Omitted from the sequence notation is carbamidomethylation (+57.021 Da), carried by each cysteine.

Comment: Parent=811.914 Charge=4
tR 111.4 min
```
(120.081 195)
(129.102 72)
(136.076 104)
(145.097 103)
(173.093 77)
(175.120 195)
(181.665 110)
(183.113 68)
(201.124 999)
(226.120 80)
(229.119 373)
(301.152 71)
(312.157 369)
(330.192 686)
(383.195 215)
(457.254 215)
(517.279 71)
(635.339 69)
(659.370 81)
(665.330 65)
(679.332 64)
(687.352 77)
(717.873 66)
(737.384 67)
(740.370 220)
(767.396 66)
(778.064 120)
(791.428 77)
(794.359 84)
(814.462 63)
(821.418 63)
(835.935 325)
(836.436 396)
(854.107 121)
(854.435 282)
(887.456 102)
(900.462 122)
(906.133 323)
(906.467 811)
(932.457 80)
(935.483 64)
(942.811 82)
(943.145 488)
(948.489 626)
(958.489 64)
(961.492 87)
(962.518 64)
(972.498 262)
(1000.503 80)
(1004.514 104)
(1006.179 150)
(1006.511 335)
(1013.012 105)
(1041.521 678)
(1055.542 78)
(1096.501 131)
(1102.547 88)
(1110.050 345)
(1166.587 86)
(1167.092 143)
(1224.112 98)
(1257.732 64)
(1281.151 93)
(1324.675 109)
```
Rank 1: DLTAQGVLDLHGEPQPTVAEMVETLGRPDR (prob. 99%)
PTMs: none
Chemical formula: C138H226N40O48S
Monoisotopic mass: 3243.6194 Da
Source protein: ESX-1 secretion-associated protein EspG1 (espG1, P96210)
Residues: 64-93
Residues whose order the peaks leave open: D1-L2, A4-Q5, G6-V7, P14-Q15, P16-V18, A19-E23, T24-D29
Ions assigned: 145.10 internal TA-CO | 173.09 internal TA | 175.12 y1 | 201.12 a2 | 226.12 internal PQ | 229.12 b2 | 301.15 internal TAQ | 312.16 b3-H2O | 383.20 b4-H2O | 687.35 y12 2+ | 740.37 y20 3+ | 778.06 y21 3+ | 814.46 y7 | 835.94 y15 2+ | 836.44 y15 2+ 13C | 854.11 y23 3+ | 854.44 y23 3+ 13C | 906.13 y25 3+ | 906.47 y25 3+ 13C | 948.49 y17 2+ | 972.50 y27 3+ | 1006.18 y28 3+ | 1006.51 y28 3+ 13C | 1013.01 y18 2+ | 1041.52 y19 2+ | 1110.05 y20 2+ | 1166.59 y21 2+ | 1167.09 y21 2+ 13C | 1224.11 y22 2+

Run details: This one is from Mycobacterium tuberculosis H37Rv. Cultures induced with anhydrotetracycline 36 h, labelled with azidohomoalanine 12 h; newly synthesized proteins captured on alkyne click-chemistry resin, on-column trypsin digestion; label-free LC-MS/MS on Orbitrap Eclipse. The proteins had been digested by trypsin. Measured on Orbitrap Eclipse.